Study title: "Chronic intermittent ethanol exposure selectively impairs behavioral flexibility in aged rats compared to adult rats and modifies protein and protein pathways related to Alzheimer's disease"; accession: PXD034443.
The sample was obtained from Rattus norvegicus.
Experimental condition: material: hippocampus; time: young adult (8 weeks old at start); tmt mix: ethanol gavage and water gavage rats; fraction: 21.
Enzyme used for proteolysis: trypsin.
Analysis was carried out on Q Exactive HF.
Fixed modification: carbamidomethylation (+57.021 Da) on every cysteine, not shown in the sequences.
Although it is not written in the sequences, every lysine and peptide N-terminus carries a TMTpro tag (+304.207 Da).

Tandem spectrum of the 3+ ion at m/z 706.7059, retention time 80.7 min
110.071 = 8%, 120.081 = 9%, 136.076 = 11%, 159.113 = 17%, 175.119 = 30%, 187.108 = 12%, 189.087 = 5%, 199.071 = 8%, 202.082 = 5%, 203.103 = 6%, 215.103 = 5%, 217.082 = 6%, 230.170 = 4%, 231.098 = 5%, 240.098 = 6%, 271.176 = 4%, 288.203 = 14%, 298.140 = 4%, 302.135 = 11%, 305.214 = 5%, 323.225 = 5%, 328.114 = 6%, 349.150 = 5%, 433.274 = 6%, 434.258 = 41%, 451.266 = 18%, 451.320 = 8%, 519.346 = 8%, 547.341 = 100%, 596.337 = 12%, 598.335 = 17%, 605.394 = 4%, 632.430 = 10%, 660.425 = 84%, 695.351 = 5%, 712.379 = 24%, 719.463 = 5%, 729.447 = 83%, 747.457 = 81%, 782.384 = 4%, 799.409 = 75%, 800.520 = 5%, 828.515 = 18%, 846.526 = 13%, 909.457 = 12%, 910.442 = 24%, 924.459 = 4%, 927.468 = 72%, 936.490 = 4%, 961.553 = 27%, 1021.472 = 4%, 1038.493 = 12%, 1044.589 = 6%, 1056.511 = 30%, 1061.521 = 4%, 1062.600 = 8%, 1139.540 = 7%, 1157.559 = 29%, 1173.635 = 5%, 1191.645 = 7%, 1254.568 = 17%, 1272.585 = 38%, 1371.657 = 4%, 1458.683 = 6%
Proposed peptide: ELISVDTEQSNFYLR [99%]
Calculated monoisotopic mass: 2117.0965 Da; Precursor mass error: -0.3 ppm; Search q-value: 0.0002; Measured neutral mass: 2117.096 Da; Order not shown by the fragments: none
Labelled peaks: 175.119 y1, 288.203 y2, 451.266 y3, 598.335 y4, 712.379 y5, 799.409 y6, 927.468 y7, 1056.511 y8, 1157.559 y9, 1272.585 y10, 1371.657 y11, 1458.683 y12, 434.258 b1, 547.341 b2, 660.425 b3, 747.457 b4, 846.526 b5, 961.553 b6, 1062.600 b7, 1191.645 b8, 271.176 y2-NH3, 695.351 y5-NH3, 782.384 y6-NH3, 909.457 y7-H2O, 910.442 y7-NH3, 1038.493 y8-H2O, 1139.540 y9-H2O, 1254.568 y10-H2O, 729.447 b4-H2O, 828.515 b5-H2O, 1044.589 b7-H2O, 1173.635 b8-H2O, 519.346 a2, 632.430 a3, 719.463 a4, 159.113 internal-SV-CO, 187.108 internal-SV, 189.087 internal-DT-CO, 199.071 internal-DT-H2O, 202.082 internal-SN, 203.103 internal-TE-CO, 215.103 internal-VD, 217.082 internal-DT, 231.098 internal-TE, 302.135 internal-SVD, 349.150 internal-SNF, 120.081 imm. F, 136.076 imm. Y, 305.214 cleaved tag